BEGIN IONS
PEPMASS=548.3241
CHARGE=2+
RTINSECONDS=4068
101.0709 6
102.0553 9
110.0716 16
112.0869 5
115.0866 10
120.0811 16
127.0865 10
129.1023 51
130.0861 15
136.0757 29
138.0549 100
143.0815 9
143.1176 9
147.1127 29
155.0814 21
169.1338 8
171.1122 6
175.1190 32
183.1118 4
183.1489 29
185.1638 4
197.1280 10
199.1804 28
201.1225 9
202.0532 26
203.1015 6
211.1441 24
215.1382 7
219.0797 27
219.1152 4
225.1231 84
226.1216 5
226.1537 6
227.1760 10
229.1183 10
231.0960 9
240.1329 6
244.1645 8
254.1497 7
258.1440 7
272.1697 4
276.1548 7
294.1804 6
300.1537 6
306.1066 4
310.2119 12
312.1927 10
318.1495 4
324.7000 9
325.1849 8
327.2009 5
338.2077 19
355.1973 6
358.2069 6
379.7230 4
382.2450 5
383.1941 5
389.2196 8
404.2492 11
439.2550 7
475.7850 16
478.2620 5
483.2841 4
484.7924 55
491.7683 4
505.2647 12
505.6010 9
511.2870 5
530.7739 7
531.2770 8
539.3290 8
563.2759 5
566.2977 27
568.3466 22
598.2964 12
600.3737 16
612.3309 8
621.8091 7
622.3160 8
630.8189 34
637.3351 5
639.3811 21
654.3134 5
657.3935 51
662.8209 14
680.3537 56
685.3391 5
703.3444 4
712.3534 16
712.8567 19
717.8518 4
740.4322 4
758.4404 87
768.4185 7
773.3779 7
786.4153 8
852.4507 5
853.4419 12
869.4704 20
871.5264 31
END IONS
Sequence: (fo)-VPLTGPVKEK 90%
Modifications: formylation on the N-terminus
Theoretical neutral mass: 1094.6336 Da
Error: +0.1 ppm
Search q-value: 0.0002
Protein: Sarcoplasmic/endoplasmic reticulum calcium ATPase 1 (Atp2a1, Q8R429)
Protein positions: 535-544
Protein's organism: Mus musculus
Measured neutral mass: 1094.634 Da
Explained peaks: [(102.0553, "Imm-E"), (129.1023, "y1-H2O"), (130.0861, "y1-NH3"), (147.1127, "y1"), (197.1280, "a2"), (225.1231, "b2"), (254.1497, "int(GPV)"), (258.1440, "y2-H2O"), (276.1548, "y2"), (294.1804, "int(PLT-H2O)"), (310.2119, "a3"), (312.1927, "int(PLT)"), (338.2077, "b3"), (355.1973, "int(TGPV)"), (379.7230, "y7^2+"), (382.2450, "int(GPVK)"), (404.2492, "y3"), (439.2550, "b4"), (475.7850, "y9-H2O^2+"), (478.2620, "b5-H2O"), (484.7924, "y9^2+"), (600.3737, "y5"), (639.3811, "y6-H2O"), (657.3935, "y6"), (740.4322, "y7-H2O"), (758.4404, "y7"), (871.5264, "y8")]

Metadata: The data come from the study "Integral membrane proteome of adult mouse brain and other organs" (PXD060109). The origin of the sample is Mus musculus. Conditions of this sample: genotype: wild type; material: skeletal muscle; extract: integral membrane fraction (carbonate-extracted); time: adult. Digest: trypsin.